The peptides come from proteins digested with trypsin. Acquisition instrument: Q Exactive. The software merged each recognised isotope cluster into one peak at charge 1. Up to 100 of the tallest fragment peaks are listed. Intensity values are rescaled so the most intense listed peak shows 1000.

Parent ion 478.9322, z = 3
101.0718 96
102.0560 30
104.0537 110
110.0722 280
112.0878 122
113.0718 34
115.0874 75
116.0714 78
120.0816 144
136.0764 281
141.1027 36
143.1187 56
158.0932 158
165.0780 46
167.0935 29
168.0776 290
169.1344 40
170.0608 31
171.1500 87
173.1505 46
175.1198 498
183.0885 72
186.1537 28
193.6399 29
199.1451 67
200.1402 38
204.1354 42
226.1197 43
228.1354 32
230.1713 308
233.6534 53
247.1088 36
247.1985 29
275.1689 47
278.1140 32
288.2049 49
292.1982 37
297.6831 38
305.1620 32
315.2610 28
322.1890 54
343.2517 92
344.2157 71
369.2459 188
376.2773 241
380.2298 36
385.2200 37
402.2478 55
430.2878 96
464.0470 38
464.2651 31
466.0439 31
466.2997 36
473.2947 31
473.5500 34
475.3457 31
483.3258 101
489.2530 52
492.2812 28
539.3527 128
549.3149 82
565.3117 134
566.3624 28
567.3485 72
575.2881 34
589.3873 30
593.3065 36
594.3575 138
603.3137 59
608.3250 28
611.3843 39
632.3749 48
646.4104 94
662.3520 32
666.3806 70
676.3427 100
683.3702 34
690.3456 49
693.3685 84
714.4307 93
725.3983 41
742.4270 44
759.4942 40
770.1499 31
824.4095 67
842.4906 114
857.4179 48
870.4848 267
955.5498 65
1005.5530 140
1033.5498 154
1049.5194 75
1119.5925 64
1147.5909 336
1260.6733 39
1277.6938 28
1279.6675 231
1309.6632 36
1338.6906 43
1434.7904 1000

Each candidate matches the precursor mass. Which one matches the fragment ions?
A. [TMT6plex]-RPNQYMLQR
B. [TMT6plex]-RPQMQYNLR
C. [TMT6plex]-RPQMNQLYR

The answer is B, [TMT6plex]-RPQMQYNLR. Match counts for b and y ions: 5 for A, 15 for B and 10 for C.

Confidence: 99%
Identified fragments:
1434.79 prec
175.12 y1
1147.59 b7
230.17 whole tag
136.08 imm Y
870.48 b5
158.09 y1-NH3
1033.55 b6
1005.55 a6
594.36 b3-NH3
565.31 y4
112.09 imm R-NH3
842.49 a5
104.05 imm M
483.33 b2
676.34 y5-NH3
101.07 imm Q
714.43 a4
693.37 y5
1049.52 y8
824.41 y6
1119.59 a7
402.25 y3
233.65 b2-NH3 2+
288.20 y2
742.43 b4
725.40 b4-NH3
611.38 b3
1260.67 b8
297.68 b3-NH3 2+
385.22 y3-NH3
466.30 b2-NH3
193.64 b1 2+